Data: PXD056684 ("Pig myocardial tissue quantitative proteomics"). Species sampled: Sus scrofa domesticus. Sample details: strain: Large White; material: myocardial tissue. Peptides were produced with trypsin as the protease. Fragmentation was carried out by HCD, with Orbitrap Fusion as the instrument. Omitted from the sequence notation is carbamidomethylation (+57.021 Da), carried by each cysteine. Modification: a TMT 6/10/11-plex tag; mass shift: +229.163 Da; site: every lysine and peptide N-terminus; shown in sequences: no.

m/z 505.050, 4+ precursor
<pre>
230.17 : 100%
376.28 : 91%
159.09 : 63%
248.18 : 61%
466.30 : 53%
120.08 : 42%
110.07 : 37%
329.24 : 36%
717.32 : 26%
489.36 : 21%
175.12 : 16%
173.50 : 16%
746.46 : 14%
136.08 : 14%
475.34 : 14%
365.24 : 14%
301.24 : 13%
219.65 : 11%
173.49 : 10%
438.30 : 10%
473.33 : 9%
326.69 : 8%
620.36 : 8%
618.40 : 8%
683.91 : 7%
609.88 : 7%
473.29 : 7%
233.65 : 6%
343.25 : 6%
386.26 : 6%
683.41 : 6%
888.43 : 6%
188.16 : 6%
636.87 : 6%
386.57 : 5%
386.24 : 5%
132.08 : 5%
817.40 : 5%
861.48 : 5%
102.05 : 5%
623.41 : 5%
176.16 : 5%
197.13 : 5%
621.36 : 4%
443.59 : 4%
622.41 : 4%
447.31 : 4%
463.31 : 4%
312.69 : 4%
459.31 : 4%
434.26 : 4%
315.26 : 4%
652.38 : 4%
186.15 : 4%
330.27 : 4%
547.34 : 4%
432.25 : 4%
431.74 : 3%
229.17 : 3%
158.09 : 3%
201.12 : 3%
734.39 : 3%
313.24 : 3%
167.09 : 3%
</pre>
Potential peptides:
  VHWFKDGAEIK: 99%
Modifications: only the fixed ones; Intensity explained: 64%; Bonds covered: 10 of 10; Measured neutral mass: 2016.171 Da
Explained peaks:
ion	m/z
Imm-E	102.05
Imm-H	110.07
Imm-F	120.08
Imm-W	159.09
whole tag	230.17
b2++	233.65
a1	301.24
b3++	326.69
b1	329.24
y1	376.28
b5+++	386.24
b5+++ iso1	386.57
a2	438.30
b7+++	443.59
b2	466.30
int KD	473.29
y2	489.36
y7++	609.88
y3	618.40
int FKD	620.36
b3	652.38
y8++	683.41
y8++ iso1	683.91
y5	746.46
y6	861.48